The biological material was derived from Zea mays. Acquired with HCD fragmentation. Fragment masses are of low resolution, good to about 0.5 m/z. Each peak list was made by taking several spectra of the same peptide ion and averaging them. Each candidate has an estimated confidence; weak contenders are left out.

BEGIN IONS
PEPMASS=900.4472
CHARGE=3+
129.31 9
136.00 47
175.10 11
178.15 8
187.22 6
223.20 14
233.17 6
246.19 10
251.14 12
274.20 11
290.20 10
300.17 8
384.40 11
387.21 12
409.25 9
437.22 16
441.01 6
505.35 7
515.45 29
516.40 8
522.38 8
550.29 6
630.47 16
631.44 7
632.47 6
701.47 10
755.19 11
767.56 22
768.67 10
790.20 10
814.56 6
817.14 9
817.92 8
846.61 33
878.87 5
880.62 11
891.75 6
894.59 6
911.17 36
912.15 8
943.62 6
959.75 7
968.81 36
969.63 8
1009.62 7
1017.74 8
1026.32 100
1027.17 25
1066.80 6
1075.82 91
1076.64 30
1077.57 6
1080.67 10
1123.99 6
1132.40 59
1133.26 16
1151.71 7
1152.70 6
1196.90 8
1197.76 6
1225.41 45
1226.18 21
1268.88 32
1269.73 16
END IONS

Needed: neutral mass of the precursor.
2698.320 Da, calculated as (m/z − 1.00728) × 3.

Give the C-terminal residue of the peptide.
The residue is arginine (R).

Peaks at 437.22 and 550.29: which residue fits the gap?
They sit 113.07 apart, and that matches leucine or isoleucine (L/I) (residue mass 113.08).

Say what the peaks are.
1026.32: y(19)++, 1075.82: y(20)++, 1132.40: y(21)++, 136.00: imm Y, 1225.41: y(23)++, 911.17: y(17)++, 968.81: y(18)++, 1268.88: y(24)++, 515.45: y(5)+, 767.56: y(7)+, 630.47: y(6)+, 437.22: b(4)+, 223.20: a(2)+, 251.14: b(2)+, 175.10: y(1)+, 880.62: y(8)+, 384.40: y(7)++, 768.67: y(7)+ 13C, 701.47: b(13)-H2O++, 1080.67: y(10)+, 290.20: b(3)-H2O+, 246.19: y(2)+, 790.20: y(15)++, 817.14: y(23)+++, 409.25: a(4)+, 522.38: a(5)+, 516.40: y(5)+ 13C, 1196.90: y(22)++, 1009.62: y(9)+, 959.75: y(18)-H2O++, 1151.71: y(11)+, 894.59: parent-H2O+++, 550.29: b(5)+, 1152.70: y(11)+ 13C, 233.17: b(2)-H2O+, 1066.80: y(20)-H2O++, 441.01: y(8)++

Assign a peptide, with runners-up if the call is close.
1) YSGELVDDELARAEAAELHDAVVAR: 99%

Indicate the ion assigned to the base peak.
m/z 1026.32 is labelled y(19)++, which refers to the last 19 residues (DDELARAEAAELHDAVVAR), charge 2+.